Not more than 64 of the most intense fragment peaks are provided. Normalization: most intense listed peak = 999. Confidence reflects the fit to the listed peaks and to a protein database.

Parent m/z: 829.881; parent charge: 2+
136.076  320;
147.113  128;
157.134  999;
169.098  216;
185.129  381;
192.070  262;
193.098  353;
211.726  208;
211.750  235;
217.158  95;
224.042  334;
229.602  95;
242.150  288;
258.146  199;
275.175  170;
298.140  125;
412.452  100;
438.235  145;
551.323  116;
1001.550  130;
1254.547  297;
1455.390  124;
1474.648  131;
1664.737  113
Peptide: ALGYDTENDELYQK [0.99]
Modified residues: none | Chemical formula: C72H107N17O28 | Bond coverage: 7 of 13 | Protein match: Methionine--tRNA ligase (metG, P37465) | Measured neutral mass: 1657.747 Da | Order not fixed by the main ion series: A1-L2, D5-E10
Fragment matches: 136.076 imm Y, 147.113 y1+, 157.134 a2+, 185.129 b2+, 242.150 b3+, 258.146 y2-NH3+, 275.175 y2+, 438.235 y3+, 551.323 y4+, 1254.547 y10+, 1474.648 y12+

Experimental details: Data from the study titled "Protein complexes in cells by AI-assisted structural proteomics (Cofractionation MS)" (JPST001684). Biological source: Bacillus subtilis subsp. subtilis str. 168. Sample details: strain: 168. The protease here was trypsin. Instrument for these spectra: Q Exactive.